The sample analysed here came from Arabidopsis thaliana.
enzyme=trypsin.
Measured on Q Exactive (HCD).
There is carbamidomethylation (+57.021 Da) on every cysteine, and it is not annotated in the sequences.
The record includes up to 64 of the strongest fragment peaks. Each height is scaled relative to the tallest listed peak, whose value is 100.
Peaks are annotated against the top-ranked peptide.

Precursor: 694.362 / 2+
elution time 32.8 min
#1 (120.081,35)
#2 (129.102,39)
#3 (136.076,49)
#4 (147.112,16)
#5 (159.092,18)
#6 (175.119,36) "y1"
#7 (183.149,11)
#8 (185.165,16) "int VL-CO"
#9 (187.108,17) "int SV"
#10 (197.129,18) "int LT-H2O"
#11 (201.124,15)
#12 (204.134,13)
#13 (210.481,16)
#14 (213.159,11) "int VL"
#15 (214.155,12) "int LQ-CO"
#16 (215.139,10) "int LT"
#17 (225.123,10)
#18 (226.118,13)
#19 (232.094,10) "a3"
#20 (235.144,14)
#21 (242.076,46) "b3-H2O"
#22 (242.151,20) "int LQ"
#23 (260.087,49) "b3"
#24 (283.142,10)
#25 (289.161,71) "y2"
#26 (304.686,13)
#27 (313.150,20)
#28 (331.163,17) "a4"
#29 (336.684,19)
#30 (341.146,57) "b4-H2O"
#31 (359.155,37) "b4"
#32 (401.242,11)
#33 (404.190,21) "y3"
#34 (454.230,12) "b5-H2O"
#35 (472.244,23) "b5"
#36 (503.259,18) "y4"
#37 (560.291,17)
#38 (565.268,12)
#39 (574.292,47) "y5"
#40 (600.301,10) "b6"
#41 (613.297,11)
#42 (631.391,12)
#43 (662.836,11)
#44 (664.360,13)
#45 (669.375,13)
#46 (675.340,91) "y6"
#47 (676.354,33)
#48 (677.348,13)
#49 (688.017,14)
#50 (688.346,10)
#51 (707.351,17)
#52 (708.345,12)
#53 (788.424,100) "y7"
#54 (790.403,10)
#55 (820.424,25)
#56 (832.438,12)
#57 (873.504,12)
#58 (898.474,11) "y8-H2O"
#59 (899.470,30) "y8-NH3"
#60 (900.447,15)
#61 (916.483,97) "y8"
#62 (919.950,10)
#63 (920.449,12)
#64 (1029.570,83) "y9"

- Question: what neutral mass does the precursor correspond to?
  By the relation M = (m/z − 1.00728) × 2, M is 1386.709 Da.

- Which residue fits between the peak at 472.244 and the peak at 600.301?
  Here the gap is 128.057, a match for glutamine (Q) with its residue mass of 128.059.

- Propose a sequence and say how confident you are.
  DGSVLQLTAVDNR
Match confidence: very strong, 99%

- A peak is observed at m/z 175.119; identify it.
  m/z 175.119 is labelled y1, which refers to the last residue (R), charge 1+.

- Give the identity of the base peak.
  The peak at m/z 788.424 belongs to y7, i.e. the last 7 residues (LTAVDNR), charge 1+.